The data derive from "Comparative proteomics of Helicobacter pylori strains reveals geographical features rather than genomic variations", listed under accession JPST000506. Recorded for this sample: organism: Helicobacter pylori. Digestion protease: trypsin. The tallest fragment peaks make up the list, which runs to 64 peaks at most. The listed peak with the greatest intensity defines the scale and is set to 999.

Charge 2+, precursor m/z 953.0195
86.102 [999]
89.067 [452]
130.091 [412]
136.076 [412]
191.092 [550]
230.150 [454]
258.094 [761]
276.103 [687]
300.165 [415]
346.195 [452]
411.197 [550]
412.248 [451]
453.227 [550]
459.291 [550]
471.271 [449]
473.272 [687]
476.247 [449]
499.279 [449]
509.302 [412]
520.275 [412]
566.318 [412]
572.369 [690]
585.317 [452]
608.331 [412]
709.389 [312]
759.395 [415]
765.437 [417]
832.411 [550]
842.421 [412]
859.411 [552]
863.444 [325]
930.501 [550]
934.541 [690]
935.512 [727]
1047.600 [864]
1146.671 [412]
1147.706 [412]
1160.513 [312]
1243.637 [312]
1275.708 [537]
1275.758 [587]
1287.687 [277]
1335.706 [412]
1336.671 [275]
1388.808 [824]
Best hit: MSGIQLEVLYQALLQAK [secure, 99%]
Formula: C86H145N21O25S
Mass error: -10.3 ppm
Bond coverage: 8 of 16
Measured neutral mass: 1904.024 Da
Residues whose order the peaks leave open: M1-G3, I4-Q5, Y10-A12, L14-K17
Peaks accounted for:
86.102 [999] <?>
89.067 [452] <?>
130.091 [412] <?>
136.076 [412] <immonium Y>
191.092 [550] <?>
230.150 [454] <?>
258.094 [761] <b3-18>
276.103 [687] <b3>
300.165 [415] <?>
346.195 [452] <?>
411.197 [550] <?>
412.248 [451] <?>
453.227 [550] <?>
459.291 [550] <y4>
471.271 [449] <?>
473.272 [687] <?>
476.247 [449] <int. LYQA>
499.279 [449] <?>
509.302 [412] <?>
520.275 [412] <?>
566.318 [412] <?>
572.369 [690] <y5>
585.317 [452] <?>
608.331 [412] <?>
709.389 [312] <?>
759.395 [415] <?>
765.437 [417] <?>
832.411 [550] <?>
842.421 [412] <?>
859.411 [552] <?>
863.444 [325] <?>
930.501 [550] <?>
934.541 [690] <y8>
935.512 [727] <?>
1047.600 [864] <y9>
1146.671 [412] <y10>
1147.706 [412] <?>
1160.513 [312] <?>
1243.637 [312] <?>
1275.708 [537] <y11>
1275.758 [587] <?>
1287.687 [277] <?>
1335.706 [412] <?>
1336.671 [275] <?>
1388.808 [824] <y12>